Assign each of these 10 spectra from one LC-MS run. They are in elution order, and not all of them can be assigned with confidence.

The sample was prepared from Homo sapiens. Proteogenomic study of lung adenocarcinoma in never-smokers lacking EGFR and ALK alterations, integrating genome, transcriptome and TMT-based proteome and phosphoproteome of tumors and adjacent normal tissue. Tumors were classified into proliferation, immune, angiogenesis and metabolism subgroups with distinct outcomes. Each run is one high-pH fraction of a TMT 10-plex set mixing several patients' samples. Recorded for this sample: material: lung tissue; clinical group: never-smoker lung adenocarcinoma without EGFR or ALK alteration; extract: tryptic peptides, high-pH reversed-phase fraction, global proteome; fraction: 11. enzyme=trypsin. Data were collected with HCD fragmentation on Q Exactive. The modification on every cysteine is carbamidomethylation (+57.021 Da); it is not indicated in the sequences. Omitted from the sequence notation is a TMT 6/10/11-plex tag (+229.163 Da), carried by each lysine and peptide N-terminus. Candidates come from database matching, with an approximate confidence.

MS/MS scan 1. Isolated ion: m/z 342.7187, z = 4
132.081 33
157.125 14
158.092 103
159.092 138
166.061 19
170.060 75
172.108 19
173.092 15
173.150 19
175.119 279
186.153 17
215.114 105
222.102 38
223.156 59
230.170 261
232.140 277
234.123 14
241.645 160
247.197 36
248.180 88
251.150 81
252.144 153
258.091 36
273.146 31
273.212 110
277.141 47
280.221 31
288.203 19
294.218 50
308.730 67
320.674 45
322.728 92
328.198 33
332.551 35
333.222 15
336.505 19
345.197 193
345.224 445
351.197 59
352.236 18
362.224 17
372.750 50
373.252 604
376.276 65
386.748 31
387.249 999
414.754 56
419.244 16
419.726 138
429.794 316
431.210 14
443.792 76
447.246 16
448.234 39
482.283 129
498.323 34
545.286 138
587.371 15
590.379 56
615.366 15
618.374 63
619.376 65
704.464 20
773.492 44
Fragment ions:
158.092 → y1-NH3+
175.119 → y1+
215.114 → y2-NH3+
223.156 → int(IH-CO)
230.170 → cleaved tag
232.140 → y2+
241.645 → y4++
251.150 → int(IH)
294.218 → b1++
322.728 → b2++
328.198 → y3-NH3+
345.224 → y3+
387.249 → b3++
443.792 → b4++
482.283 → y4+
773.492 → b3+
Best match: KGEIHLGR
Reliability: high
Modified residues: only the fixed ones; Theoretical neutral mass: 1366.8451 Da; Precursor neutral mass: 1366.846 Da; Residues whose order the peaks leave open: none

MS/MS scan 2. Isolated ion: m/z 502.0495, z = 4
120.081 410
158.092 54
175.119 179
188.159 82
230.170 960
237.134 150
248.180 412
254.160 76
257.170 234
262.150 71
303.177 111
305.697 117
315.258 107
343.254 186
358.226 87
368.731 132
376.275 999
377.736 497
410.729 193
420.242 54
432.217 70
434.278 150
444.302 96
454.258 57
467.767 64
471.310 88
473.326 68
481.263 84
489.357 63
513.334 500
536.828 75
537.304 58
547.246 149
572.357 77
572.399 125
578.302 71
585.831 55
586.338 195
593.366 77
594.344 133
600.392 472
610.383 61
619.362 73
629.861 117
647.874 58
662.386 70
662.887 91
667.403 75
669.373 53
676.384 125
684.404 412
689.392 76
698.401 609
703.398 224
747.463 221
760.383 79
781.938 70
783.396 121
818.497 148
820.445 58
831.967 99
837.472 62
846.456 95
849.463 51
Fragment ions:
120.081 → immonium F
230.170 → cleaved tag
254.160 → int(PR)
257.170 → y2++
305.697 → y3++
315.258 → a1+
343.254 → b1+
376.275 → y1+
410.729 → y6-NH3++
420.242 → y10+++
444.302 → b2+
467.767 → y7++
473.326 → a3+
513.334 → y2+
537.304 → y8-NH3++
572.399 → a4+
578.302 → int(PRPS(-h2o)TG)
585.831 → y9-NH3++
593.366 → y3-NH3+
594.344 → y9++
600.392 → b4+
610.383 → y3+
619.362 → b10++
629.861 → y10++
667.403 → y4+
689.392 → b12-H2O++
698.401 → b12++
703.398 → y11++
747.463 → b5+
818.497 → b6+
820.445 → y6-NH3+
831.967 → y14++
837.472 → y6+
Best match: LTGVFAPRPS(-h2o)TGPHK
Reliability: medium
Alternative assignments: LTGVFAPRPST(-h2o)GPHK (very low)
Same sequence; the site is what is uncertain.
Precursor neutral mass: 2004.169 Da

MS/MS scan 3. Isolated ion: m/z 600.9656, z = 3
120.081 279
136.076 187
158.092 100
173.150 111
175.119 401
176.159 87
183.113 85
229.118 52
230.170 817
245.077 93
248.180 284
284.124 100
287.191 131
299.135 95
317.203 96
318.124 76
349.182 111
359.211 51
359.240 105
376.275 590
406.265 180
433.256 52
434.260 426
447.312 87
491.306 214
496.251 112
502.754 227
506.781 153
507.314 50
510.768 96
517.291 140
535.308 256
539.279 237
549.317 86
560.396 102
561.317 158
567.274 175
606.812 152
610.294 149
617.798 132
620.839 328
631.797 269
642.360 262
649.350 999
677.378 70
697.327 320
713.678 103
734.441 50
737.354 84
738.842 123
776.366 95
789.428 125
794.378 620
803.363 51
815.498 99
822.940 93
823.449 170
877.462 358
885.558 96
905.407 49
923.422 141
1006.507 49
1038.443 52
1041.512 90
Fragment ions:
120.081 → immonium F
158.092 → y1-NH3+
175.119 → y1+
229.118 → int(LD)
230.170 → cleaved tag
245.077 → int(DE)
287.191 → b1+
299.135 → int(PSN)
349.182 → y3+
406.265 → a2+
434.260 → b2+
496.251 → y4+
507.314 → a3+
535.308 → b3+
610.294 → y5+
649.350 → b4+
697.327 → y6+
776.366 → y7-H2O+
794.378 → y7+
877.462 → b6+
905.407 → y8-H2O+
923.422 → y8+
1006.507 → b7+
1038.443 → y9+
Best match: GFTNLDEPSNFSSR via the M+1 peak
Reliability: high
Modified residues: only the fixed ones; Theoretical neutral mass: 1798.8689 Da; Precursor neutral mass: 1799.875 Da (M+1 peak); Residues whose order the peaks leave open: none

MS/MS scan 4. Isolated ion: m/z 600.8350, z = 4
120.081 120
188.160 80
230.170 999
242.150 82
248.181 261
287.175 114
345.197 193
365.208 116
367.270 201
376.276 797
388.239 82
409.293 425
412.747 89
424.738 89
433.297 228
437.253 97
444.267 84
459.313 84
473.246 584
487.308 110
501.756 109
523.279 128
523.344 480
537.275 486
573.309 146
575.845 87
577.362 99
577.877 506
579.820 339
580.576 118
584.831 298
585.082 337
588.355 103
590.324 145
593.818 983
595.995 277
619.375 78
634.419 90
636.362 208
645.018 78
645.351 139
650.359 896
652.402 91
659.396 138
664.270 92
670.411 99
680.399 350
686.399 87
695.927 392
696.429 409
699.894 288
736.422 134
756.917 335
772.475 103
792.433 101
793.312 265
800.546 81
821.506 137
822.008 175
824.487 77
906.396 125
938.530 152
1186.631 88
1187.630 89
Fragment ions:
120.081 → immonium F
230.170 → cleaved tag
242.150 → int(GAL)
345.197 → b1+
365.208 → b4++
376.276 → y1+
444.267 → b2+
473.246 → b6++
501.756 → b7++
523.344 → y2+
537.275 → b8++
573.309 → b3+
584.831 → precursor-CH4SO++++
585.082 → precursor-CH4SO++++ isotope
593.818 → b9++
650.359 → b10++
652.402 → y3-H2O+
670.411 → y3+
699.894 → b11++
756.917 → b12++
792.433 → b13++
824.487 → y5-CH4SO+
938.530 → y6-CH4SO+
1186.631 → b9+
1187.630 → b9+ isotope
Best match: DVERTDGALLVNAM(ox)FFK
Reliability: fairly high
Modified residues: oxidation on M14; Theoretical neutral mass: 2399.2925 Da; Precursor neutral mass: 2399.311 Da; Residues whose order the peaks leave open: T5-D6

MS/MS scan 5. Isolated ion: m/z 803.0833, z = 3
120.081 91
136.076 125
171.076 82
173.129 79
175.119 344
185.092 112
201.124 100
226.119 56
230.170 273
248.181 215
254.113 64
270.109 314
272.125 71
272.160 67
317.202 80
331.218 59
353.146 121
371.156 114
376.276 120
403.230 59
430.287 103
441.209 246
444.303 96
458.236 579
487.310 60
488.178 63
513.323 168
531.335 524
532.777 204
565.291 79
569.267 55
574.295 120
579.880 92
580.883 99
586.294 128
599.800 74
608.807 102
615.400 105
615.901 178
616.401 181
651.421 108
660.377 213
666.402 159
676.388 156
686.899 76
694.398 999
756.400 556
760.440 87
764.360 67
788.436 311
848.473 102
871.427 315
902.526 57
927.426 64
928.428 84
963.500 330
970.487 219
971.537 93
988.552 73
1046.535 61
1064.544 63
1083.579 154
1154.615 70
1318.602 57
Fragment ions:
136.076 → immonium Y
175.119 → y1+
226.119 → int(QP)
230.170 → cleaved tag
270.109 → int(PGD)
272.125 → int(VDG)
272.160 → int(SAL)
317.202 → b1+
371.156 → int(PGDT)
430.287 → b2+
441.209 → y4-NH3+
458.236 → y4+
513.323 → b3-H2O+
531.335 → b3+
569.267 → y5-NH3+
586.294 → y5+
666.402 → a4+
676.388 → b4-H2O+
694.398 → b4+
756.400 → y7+
848.473 → b6+
871.427 → y8+
963.500 → b7+
970.487 → y9+
1046.535 → b8-H2O+
1064.544 → b8+
1083.579 → y10+
1154.615 → y11+
Best match: SLTYPGDTTSALVDGLQPGER via the M+1 peak
Reliability: high
Modified residues: only the fixed ones; Theoretical neutral mass: 2405.2277 Da; Precursor neutral mass: 2406.228 Da (M+1 peak); Residues whose order the peaks leave open: P5-G6, T9-S10, G15-L16, P18-E20

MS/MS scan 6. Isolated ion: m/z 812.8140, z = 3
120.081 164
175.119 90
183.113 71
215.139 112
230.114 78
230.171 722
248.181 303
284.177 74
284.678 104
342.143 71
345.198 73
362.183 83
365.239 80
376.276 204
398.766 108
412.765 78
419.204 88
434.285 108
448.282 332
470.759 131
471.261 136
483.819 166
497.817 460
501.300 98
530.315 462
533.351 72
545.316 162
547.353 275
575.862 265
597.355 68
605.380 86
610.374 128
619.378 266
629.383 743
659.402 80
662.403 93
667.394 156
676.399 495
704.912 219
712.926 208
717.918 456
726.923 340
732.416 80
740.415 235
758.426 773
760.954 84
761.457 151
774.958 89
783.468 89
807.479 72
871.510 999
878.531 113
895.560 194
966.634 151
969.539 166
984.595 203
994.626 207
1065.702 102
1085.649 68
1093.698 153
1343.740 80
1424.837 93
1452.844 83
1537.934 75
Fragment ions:
215.139 → int(TI)
230.171 → cleaved tag
345.198 → b1+
376.276 → y1+
412.765 → b5++
448.282 → b6++
497.817 → b7++
501.300 → b2+
530.315 → y3+
547.353 → b8++
575.862 → b9++
597.355 → b3-NH3+
610.374 → b10-H2O++
619.378 → b10++
629.383 → y4+
667.394 → b11-H2O++
676.399 → b11++
717.918 → b12-H2O++
726.923 → b12++
740.415 → y5-H2O+
758.426 → y5+
774.958 → b13-NH3++
783.468 → b13++
871.510 → y6+
878.531 → b6-NH3+
895.560 → b6+
966.634 → a7+
984.595 → y7+
994.626 → b7+
1065.702 → a8+
1085.649 → y8+
1093.698 → b8+
1343.740 → y11+
1424.837 → a12+
1452.844 → b12+
Best match: DRLPLAVVGSNTIIEVN(-nh3)GK
Reliability: medium
Precursor neutral mass: 2435.420 Da

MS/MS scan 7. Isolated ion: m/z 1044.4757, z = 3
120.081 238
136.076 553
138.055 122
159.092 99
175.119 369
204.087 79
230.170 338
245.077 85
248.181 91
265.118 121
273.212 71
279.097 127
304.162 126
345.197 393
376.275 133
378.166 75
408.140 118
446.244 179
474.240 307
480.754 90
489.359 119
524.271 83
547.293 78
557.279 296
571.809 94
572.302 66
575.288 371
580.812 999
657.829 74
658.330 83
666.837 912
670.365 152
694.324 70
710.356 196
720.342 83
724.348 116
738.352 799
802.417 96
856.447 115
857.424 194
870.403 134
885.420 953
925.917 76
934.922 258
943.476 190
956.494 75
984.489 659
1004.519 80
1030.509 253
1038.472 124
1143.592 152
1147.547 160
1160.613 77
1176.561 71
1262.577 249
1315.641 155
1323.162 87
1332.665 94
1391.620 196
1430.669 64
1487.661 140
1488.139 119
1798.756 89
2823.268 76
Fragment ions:
120.081 → immonium F
136.076 → immonium Y
159.092 → immonium W
175.119 → y1+
230.170 → cleaved tag
245.077 → int(DE)
265.118 → int(TY)
279.097 → int(YD)
304.162 → y2+
345.197 → b1+
378.166 → int(VYD)
408.140 → int(YDE)
446.244 → a2+
474.240 → b2+
480.754 → y7++
524.271 → y8++
547.293 → a3+
557.279 → b3-H2O+
571.809 → y9-H2O++
572.302 → y9-NH3++
575.288 → b3+
580.812 → y9++
657.829 → y11-H2O++
658.330 → y11-NH3++
666.837 → y11++
670.365 → y5-NH3+
710.356 → a4+
720.342 → b4-H2O+
724.348 → y12++
738.352 → b4+
856.447 → y6-NH3+
857.424 → a5+
870.403 → y14++
885.420 → b5+
925.917 → y15-H2O++
934.922 → y15++
943.476 → y7-NH3+
956.494 → a6+
984.489 → b6+
1030.509 → y8-NH3+
1038.472 → precursor-NH3+++
1143.592 → y9-NH3+
1147.547 → b7+
1160.613 → y9+
1262.577 → b8+
1315.641 → y11-NH3+
1332.665 → y11+
1391.620 → b9+
1430.669 → y12-NH3+
1798.756 → b12+
Best match: DETYFVYDEYEDGDLSSWINRER via the M+1 peak
Reliability: high
Modified residues: only the fixed ones; Theoretical neutral mass: 3129.4042 Da; Precursor neutral mass: 3130.405 Da (M+1 peak); Residues whose order the peaks leave open: Y10-E11, G13-D14, S17-R21

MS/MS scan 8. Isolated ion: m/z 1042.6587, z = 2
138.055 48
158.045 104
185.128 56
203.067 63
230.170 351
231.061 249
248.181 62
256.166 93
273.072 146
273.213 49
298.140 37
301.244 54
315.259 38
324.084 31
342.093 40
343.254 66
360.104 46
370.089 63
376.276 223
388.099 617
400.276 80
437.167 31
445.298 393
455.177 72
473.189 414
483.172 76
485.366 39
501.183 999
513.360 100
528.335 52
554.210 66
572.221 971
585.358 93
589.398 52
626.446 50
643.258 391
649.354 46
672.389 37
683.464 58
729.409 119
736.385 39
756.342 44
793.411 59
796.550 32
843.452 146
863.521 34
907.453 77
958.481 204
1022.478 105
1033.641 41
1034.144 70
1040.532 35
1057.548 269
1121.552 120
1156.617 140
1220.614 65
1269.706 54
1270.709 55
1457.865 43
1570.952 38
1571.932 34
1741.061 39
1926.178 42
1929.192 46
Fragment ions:
230.170 → cleaved tag
315.259 → a1+
343.254 → b1+
376.276 → y1+
400.276 → b2+
485.366 → a3+
513.360 → b3+
589.398 → y3+
626.446 → b4+
683.464 → b5+
796.550 → b6+
1033.641 → precursor-NH3++
1034.144 → precursor-NH3++ isotope
1457.865 → y12+
1570.952 → y13+
1741.061 → y15+
Best match: LGLLGLANSLAIEGRK via the M+1 peak
Reliability: medium
Precursor neutral mass: 2083.303 Da (M+1 peak)

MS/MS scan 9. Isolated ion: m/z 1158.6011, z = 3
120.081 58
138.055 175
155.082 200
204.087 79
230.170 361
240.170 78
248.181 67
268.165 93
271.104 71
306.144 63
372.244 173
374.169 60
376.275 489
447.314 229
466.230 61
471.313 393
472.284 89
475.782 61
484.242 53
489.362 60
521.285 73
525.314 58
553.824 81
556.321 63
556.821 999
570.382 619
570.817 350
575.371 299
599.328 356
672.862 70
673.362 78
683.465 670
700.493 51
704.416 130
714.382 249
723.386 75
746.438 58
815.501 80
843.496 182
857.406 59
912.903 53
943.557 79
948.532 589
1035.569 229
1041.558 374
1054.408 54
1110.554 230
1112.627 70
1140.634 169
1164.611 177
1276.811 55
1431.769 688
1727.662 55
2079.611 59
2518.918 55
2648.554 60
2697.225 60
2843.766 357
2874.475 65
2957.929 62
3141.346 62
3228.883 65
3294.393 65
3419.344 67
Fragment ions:
120.081 → immonium F
155.082 → int(PG)
230.170 → cleaved tag
268.165 → int(IPG)
306.144 → int(GFT)
372.244 → b2+
374.169 → int(PFE)
376.275 → y1+
447.314 → y2+
471.313 → b3+
484.242 → int(PGIES)
570.382 → b4+
575.371 → y3+
683.465 → b5+
704.416 → y4+
815.501 → a6+
843.496 → b6+
948.532 → y6+
1035.569 → y7+
1041.558 → b8-CH4SO+
1140.634 → b9-CH4SO+
1164.611 → y8+
1431.769 → y11+
Best match: AAVVLCM(ox)DVGFTMSNSIPGIESPFEQAK via the M+1 peak
Reliability: medium
Alternative assignments: AAVVLCMDVGFTM(ox)SNSIPGIESPFEQAK via the M+1 peak (very low)
Same sequence; the site is what is uncertain.
Precursor neutral mass: 3472.781 Da (M+1 peak)

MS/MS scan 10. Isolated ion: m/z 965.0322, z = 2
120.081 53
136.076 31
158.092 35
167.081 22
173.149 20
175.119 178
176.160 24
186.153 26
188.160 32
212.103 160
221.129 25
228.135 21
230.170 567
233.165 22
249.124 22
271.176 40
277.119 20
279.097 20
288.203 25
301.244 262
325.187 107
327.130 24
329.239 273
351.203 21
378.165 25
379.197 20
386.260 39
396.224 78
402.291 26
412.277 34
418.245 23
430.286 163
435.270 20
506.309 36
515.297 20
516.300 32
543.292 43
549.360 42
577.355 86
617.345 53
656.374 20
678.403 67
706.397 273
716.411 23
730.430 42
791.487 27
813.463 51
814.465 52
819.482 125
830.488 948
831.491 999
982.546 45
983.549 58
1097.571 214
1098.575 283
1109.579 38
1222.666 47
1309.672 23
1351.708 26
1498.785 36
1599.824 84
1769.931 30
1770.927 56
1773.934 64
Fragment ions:
120.081 → immonium F
136.076 → immonium Y
158.092 → y1-NH3+
175.119 → y1+
212.103 → int(PN)
221.129 → int(TF-CO)
228.135 → int(NL)
230.170 → cleaved tag
249.124 → int(TF)
271.176 → y2-NH3+
277.119 → int(FE)
279.097 → int(YD)
288.203 → y2+
301.244 → a1+
325.187 → int(PNL)
327.130 → int(DPN)
329.239 → b1+
378.165 → int(TFE)
396.224 → int(PNLA)
402.291 → a2+
412.277 → b2-H2O+
418.245 → y3-NH3+
430.286 → b2+
435.270 → y3+
506.309 → y4+
543.292 → int(PNLAF)
549.360 → a3+
577.355 → b3+
656.374 → int(PNLAFL)
678.403 → a4+
706.397 → b4+
716.411 → y6-NH3+
791.487 → a5+
813.463 → y7-NH3+
814.465 → y7-NH3+ isotope
819.482 → b5+
830.488 → y7+
831.491 → y7+ isotope
982.546 → b6+
983.549 → b6+ isotope
1097.571 → b7+
1098.575 → b7+ isotope
Best match: VTFEIYDPNLAFLR via the M+2 peak
Reliability: high
Modified residues: only the fixed ones; Theoretical neutral mass: 1926.0454 Da; Precursor neutral mass: 1928.050 Da (M+2 peak); Residues whose order the peaks leave open: P8-L10